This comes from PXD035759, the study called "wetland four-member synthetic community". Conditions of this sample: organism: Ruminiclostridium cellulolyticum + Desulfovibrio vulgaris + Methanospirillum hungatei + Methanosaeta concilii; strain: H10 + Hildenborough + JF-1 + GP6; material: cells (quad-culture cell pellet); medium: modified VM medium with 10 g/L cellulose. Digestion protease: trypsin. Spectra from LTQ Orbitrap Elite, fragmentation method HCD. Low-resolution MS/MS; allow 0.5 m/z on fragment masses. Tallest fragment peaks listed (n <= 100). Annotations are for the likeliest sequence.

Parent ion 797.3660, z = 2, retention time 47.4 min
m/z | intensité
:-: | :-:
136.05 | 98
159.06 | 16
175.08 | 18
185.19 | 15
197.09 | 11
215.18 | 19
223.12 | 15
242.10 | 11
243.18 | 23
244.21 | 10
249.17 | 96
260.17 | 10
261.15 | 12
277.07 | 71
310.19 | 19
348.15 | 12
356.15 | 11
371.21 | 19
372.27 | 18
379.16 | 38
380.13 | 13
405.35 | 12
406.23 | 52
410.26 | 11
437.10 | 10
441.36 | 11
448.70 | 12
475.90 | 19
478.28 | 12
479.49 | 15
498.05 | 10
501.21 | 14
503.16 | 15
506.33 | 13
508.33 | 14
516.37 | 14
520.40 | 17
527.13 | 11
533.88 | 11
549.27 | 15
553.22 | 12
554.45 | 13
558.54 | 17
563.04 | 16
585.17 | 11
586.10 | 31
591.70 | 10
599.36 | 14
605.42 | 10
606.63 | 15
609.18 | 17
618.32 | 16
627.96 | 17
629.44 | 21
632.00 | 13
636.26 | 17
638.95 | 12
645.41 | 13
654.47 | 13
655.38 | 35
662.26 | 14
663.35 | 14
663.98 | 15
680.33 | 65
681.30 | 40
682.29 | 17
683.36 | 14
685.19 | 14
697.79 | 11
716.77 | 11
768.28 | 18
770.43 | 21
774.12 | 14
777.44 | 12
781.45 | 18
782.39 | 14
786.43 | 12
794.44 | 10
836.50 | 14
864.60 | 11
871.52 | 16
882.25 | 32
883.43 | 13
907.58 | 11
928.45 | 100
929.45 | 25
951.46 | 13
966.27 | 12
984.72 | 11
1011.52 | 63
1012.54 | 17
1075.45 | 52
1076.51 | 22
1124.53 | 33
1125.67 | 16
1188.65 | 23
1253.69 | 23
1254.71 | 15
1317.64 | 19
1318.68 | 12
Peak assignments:
mz,ion
928.45,y8
249.17,a2
277.07,b2
406.23,b3
1075.45,y9
379.16,y3
655.38,y5
929.45,y8 isotope
1188.65,y10
1076.51,y9 isotope
770.43,y6
1317.64,y11
175.08,y1
871.52,y7
508.33,y4
501.21,b4-H2O
380.13,y3 isotope
1318.68,y11 isotope
Interpretation: YLEIM(+15.99)GTDFEGFR (prob. 0.99)
Precursor mass error: -0.4 ppm
Share of listed intensity explained: 31%
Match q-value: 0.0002
From protein: Trigger factor (tig, B8I8F4)
Location: 333-345
Observed mass: 1592.717 Da
Residues the ladder does not order: Y1-L2, G11-F12